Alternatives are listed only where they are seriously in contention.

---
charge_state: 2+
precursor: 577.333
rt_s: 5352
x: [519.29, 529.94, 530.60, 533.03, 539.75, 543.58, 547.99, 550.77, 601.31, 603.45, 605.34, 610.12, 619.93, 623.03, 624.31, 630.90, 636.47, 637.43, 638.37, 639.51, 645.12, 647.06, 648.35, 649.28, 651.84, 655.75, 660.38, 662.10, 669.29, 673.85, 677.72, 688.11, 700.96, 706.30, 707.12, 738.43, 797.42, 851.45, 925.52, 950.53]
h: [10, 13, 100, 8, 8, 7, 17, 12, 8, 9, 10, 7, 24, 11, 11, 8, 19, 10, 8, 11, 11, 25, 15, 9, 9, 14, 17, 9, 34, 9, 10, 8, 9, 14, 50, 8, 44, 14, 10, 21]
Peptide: DLKPGNLLVNA - 90%
Elemental formula: C51H88N14O16; Share of listed intensity explained: 16%; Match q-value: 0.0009; Protein match: Mitogen-activated protein kinase spm1 (spm1, Q92398); Position in protein: 149-159; Organism: Schizosaccharomyces pombe; Measured neutral mass: 1152.651 Da; Order not shown by the fragments: D1-L2, P4-L7
Labelled peaks: b10^2+ at 533.03, b7 at 738.43, y8 at 797.42, b8 at 851.45, y9 at 925.52, b9 at 950.53

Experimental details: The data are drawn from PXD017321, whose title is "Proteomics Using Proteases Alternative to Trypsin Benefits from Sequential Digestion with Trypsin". Taxon: Schizosaccharomyces pombe OY26. Setup: LTQ Orbitrap Elite, CID. Fragment masses are of low resolution, good to about 0.5 m/z.